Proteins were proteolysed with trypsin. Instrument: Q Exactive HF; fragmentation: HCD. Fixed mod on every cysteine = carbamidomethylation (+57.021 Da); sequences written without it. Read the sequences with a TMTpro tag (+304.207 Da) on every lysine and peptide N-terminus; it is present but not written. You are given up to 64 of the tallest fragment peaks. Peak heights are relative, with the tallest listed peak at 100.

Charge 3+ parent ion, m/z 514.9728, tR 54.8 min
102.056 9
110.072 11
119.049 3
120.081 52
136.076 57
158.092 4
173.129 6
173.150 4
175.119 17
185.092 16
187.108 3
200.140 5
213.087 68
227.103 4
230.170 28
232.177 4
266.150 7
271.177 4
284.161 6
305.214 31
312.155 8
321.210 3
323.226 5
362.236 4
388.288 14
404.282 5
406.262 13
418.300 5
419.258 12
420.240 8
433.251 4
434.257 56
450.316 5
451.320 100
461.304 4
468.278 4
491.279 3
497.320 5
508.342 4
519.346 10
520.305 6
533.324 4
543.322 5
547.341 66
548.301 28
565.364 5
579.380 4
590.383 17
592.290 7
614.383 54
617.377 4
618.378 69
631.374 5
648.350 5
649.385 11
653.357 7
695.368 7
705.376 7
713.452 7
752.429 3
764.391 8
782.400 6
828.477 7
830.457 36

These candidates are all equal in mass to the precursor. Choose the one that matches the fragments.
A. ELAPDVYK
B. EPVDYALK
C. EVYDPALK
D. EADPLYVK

Chosen: A (ELAPDVYK).

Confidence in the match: 0.99
Annotation: 102.056 [E immonium] | 136.076 [Y immonium] | 185.092 [internal-PD-28] | 213.087 [internal-PD] | 305.214 [tag ion] | 312.155 [internal-PDV] | 406.262 [a(1)] | 434.257 [b(1)] | 451.320 [y(1)] | 519.346 [a(2)] | 547.341 [b(2)] | 590.383 [a(3)] | 614.383 [y(2)] | 618.378 [b(3)] | 713.452 [y(3)] | 828.477 [y(4)] | 830.457 [b(5)]